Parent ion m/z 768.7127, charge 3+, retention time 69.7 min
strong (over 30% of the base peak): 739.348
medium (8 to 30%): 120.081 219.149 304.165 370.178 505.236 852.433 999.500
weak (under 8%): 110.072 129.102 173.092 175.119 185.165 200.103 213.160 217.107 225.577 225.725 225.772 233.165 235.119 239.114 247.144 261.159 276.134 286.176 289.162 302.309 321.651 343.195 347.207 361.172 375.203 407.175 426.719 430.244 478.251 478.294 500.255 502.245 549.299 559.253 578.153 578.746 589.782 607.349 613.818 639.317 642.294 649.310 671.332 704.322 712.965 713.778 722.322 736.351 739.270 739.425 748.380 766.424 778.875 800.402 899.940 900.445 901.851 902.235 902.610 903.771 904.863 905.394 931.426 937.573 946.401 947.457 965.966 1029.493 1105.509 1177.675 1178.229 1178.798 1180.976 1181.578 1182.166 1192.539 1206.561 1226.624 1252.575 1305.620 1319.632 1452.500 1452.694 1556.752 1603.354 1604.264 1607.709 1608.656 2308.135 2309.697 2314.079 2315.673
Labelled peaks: 175.119 = y1 +R, 289.162 = y2 +N, 505.236 = y4 +SE, 642.294 = y5 +H, 321.651 = y5 2+, 739.348 = y6 +P, 370.178 = y6 2+, 852.433 = y7 +I, 426.719 = y7 2+, 999.500 = y8 +F, 500.255 = y8 2+, 1226.624 = y11 +GGI, 613.818 = y11 2+, 671.332 = y12 2+ +D, 1556.752 = y15 +GAS, 778.875 = y15 2+, 899.940 = y16 2+ +K[+114.0429], 1029.493 = y19 2+ +GAM, 247.144 = b2 +VF, 304.165 = b3 +G, 375.203 = b4 +A, 748.380 = b6 +MK[+114.0429], 1192.539 = b12, 1305.620 = b13 +I, 1452.694 = b14 +F, 900.445 = b17 2+ +IPH, 722.322 = y6-NH3, 361.172 = y6-H2O 2+, 559.253 = b11-H2O 2+, 219.149 = a2, 347.207 = a4, 233.165 = int. IF-CO, 235.119 = int. PH, 261.159 = int. IF, 276.134 = int. FGA, 407.175 = int. FGAM, 502.245 = int. GAMK[+114.0429], 110.072 = imm(H), 120.081 = imm(F)
Assignment: VFGAMK[+114.0429]GASDGGIFIPHSENR
Reliability: 99%
Not ruled out: none found
Elemental formula: C100H154N30O31S | Calculated mass: 2303.1117 Da | Explained intensity: 68% | Cleavages seen: 15 of 20 | Protein match: 60s ribosomal protein l5 (A0A0F7SHW7) | Protein positions: 161-181 | Species: Phaffia rhodozyma | Order not fixed by the main ion series: V1-F2, G7-S9, S18-E19

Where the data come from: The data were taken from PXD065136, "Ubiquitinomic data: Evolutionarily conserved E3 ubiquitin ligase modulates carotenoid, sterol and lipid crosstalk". The analysed material came from Phaffia rhodozyma. Experimental condition: strain: CBS 6938; material: cells; time: 12 h culture; extract: K-ε-GG ubiquitin remnant peptide enrichment. The proteins underwent trypsin digestion. MS/MS on Q Exactive HF-X, fragmentation by HCD.